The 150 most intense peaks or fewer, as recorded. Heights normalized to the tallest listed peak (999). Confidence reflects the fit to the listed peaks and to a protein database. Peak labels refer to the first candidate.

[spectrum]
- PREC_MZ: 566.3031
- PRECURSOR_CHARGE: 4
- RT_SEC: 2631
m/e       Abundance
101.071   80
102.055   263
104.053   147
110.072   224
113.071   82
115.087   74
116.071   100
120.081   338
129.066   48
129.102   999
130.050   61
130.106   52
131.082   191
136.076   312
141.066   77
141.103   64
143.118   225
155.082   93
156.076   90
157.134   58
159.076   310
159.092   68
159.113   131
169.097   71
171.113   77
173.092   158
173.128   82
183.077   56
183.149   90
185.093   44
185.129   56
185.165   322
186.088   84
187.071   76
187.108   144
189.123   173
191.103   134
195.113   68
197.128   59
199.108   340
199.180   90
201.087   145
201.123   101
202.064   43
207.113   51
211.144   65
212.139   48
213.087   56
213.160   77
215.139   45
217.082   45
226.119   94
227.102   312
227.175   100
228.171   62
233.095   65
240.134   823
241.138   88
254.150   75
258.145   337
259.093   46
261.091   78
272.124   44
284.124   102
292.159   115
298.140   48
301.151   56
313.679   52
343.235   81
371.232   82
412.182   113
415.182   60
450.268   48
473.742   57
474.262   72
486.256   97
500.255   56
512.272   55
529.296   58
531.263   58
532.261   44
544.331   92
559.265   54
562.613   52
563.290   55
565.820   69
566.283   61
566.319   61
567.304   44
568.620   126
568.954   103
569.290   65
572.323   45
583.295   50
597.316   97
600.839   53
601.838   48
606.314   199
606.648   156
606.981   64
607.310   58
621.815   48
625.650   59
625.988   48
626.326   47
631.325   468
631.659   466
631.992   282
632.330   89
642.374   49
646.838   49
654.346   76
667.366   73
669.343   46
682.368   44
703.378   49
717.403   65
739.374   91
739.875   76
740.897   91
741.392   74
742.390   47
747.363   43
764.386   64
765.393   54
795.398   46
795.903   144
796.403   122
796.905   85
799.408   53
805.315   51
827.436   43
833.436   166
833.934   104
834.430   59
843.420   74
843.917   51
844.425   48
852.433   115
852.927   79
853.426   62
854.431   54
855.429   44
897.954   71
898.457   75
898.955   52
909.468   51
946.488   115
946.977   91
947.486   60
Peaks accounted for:
101.071 immonium Q
102.055 immonium E
104.053 immonium M
120.081 immonium F
131.082 a2
141.066 b2-H2O
159.076 b2
171.113 y2-H2O
189.123 y2
240.134 b3-H2O
241.138 b3-H2O isotope
258.145 b3
284.124 internal-PEG
343.235 a4
371.232 b4
412.182 internal-PEGQ
450.268 b5-H2O
544.331 y10++
568.620 b16+++
568.954 b16+++ isotope
569.290 b16+++ 2nd isotope
597.316 b6
631.325 y17+++
631.659 y17+++ isotope
631.992 y17+++ 2nd isotope
632.330 y17+++ 3rd isotope
654.346 b7
667.366 y12++
717.403 y7
740.897 y13++
764.386 b8-H2O
765.393 b8-H2O isotope
833.436 y15++
833.934 y15++ isotope
834.430 y15++ 2nd isotope
843.420 b16-H2O++
843.917 b16-H2O++ isotope
844.425 b16-H2O++ 2nd isotope
852.433 b16++
852.927 b16++ isotope
853.426 b16++ 2nd isotope
897.954 y16++
898.457 y16++ isotope
898.955 y16++ 2nd isotope
946.488 y17++
Putative IDs: {"ASVIPEGQFMDNKKASEKLLG": "99%"}
Mods: none | Precursor error: +4.7 ppm | Bonds covered: 12 of 20 | Precursor neutral mass: 2261.183 Da

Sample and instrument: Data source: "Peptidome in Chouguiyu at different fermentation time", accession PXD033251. Source organism: Siniperca chuatsi. Conditions of this sample: material: fermented fish (Chouguiyu); treatment: spontaneous fermentation; time: 8 days fermentation; extract: peptide extract (0.01 M HCl, ethanol deproteinised). These are peptides measured without any protease digest. Mass spectrometer Q Exactive HF, fragmentation HCD.